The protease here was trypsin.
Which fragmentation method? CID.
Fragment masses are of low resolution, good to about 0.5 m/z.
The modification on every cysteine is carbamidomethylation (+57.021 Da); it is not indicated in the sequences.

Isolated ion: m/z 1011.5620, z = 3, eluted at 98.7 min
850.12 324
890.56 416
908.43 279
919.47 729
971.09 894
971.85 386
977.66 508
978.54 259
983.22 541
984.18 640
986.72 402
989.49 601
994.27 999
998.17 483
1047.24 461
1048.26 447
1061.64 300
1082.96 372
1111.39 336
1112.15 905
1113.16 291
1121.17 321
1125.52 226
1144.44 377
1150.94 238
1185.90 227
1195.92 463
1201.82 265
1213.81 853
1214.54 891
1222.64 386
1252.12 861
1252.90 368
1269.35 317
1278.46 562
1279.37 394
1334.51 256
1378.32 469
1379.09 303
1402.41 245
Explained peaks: none made
Match: no confident match
Neutral mass: 3031.664 Da